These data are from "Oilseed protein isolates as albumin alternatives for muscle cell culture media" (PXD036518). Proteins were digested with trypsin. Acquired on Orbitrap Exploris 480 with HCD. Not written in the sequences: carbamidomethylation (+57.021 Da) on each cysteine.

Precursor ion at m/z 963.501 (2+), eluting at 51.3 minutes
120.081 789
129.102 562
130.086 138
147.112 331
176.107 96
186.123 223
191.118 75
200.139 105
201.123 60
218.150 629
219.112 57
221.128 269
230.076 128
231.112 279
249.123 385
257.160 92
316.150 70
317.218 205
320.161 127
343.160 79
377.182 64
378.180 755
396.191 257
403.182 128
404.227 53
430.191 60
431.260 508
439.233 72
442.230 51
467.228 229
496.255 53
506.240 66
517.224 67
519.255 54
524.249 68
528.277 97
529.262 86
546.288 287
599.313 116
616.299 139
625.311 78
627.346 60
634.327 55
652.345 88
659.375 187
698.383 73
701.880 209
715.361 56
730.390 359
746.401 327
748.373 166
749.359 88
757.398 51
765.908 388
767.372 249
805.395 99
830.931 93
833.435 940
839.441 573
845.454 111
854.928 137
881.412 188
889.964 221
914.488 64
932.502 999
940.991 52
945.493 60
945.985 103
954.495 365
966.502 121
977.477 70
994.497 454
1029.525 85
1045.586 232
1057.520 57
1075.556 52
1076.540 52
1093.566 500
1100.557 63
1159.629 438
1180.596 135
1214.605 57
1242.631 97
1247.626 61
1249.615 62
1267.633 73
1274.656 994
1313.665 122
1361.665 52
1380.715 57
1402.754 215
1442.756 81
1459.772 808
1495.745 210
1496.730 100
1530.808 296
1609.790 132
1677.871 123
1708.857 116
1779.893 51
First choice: FTFAGKDNIVSSLDNVAK (prob. 0.99)
PTMs: none | Calculated mass: 1924.9894 Da | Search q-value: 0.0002
Annotation: 932.502 = y9; 1274.656 = y12; 833.435 = y8; 1459.772 = y14; 120.081 = F immonium; 378.180 = b3-18; 218.150 = y2; 839.441 = y16(2+); 129.102 = y1-18; 431.260 = y4; 1093.566 = b10; 994.497 = b9; 1159.629 = y11; 765.908 = y15(2+); 249.123 = b2; 954.495 = parent-18(2+); 730.390 = y14(2+); 147.112 = y1; 746.401 = y7; 1530.808 = y15; 546.288 = y5; 231.112 = b2-18; 221.128 = a2; 396.191 = b3; 767.372 = b7; 1045.586 = y10; 467.228 = b4; 186.123 = int. GK; 889.964 = y17(2+); 1402.754 = y13; 1495.745 = b14; 701.880 = y13(2+); 317.218 = y3; 881.412 = b8; 659.375 = y6; 748.373 = b14(2+); 130.086 = y1-17; 854.928 = b16(2+); 1180.596 = b11; 1609.790 = b15; 230.076 = int. DN; 403.182 = int. SSLD; 320.161 = int. TFA; 1677.871 = y16; 966.502 = a9; 1708.857 = b16; 200.139 = y2-18; 805.395 = b15(2+); 528.277 = y5-18; 830.931 = y16-17(2+); 257.160 = int. AGK; 652.345 = b6; 749.359 = b7-18; 529.262 = y5-17; 1442.756 = y14-17; 343.160 = int. DNI; 625.311 = b12-18(2+); 191.118 = int. FA-28; 1267.633 = b12; 439.233 = a4; 977.477 = b9-17; 316.150 = int. SLD; 524.249 = b5; 506.240 = b5-18; 914.488 = y9-18; 377.182 = int. TFAG; 1249.615 = b12-18; 201.123 = y2-17; 430.191 = int. SLDN; 1380.715 = b13; 219.112 = int. FA; 496.255 = a5; 404.227 = int. FAGK; 1076.540 = b10-17; 1075.556 = b10-18; 1779.893 = b17; 442.230 = int. DNIV; 757.398 = y15-17(2+)